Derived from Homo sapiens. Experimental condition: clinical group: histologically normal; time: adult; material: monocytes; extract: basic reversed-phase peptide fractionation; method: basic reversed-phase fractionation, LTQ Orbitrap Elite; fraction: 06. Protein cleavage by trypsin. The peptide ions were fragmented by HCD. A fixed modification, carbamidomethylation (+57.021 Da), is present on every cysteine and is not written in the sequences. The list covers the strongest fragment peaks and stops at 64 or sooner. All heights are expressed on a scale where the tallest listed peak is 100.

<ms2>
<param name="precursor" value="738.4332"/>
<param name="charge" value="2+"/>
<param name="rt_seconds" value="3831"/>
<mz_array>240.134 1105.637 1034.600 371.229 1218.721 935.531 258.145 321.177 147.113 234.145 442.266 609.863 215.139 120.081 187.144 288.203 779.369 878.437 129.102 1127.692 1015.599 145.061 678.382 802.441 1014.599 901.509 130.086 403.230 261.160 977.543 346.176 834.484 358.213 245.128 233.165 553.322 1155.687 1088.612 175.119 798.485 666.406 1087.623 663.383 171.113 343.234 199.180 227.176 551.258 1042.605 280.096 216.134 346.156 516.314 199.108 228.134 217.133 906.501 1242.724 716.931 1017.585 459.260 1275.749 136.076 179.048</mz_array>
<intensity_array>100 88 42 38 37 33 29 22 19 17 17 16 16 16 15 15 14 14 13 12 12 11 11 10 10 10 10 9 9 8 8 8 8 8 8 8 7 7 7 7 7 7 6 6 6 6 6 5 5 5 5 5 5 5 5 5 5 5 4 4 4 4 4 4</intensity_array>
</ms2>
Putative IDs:
1) (+43.01)-TLLAVTRPFISSK, 65%
2) (+43.01)-TILAVTRPFISSK, 35%
Mass alone cannot separate the I and L versions.
Assignments for the leading candidate: 120.081 = imm F; 129.102 = y1-H2O; 130.086 = y1-NH3; 145.061 = b1; 147.113 = y1; 171.113 = internal AV; 199.180 = internal LL-CO; 216.134 = y2-H2O; 217.133 = internal PF-CO; 227.176 = internal LL; 233.165 = internal FI-CO; 234.145 = y2; 240.134 = b2-H2O; 245.128 = internal PF; 258.145 = b2; 261.160 = internal FI; 321.177 = y3; 343.234 = a3; 358.213 = internal PFI; 371.229 = b3; 442.266 = b4; 459.260 = y8-H2O²⁺; 553.322 = y10²⁺; 609.863 = y11²⁺; 666.406 = y12²⁺; 678.382 = y6; 798.485 = b7; 834.484 = y7; 935.531 = y8; 1034.600 = y9; 1042.605 = b9; 1087.623 = y10-H2O; 1088.612 = y10-NH3; 1105.637 = y10; 1127.692 = a10; 1155.687 = b10; 1218.721 = y11; 1242.724 = b11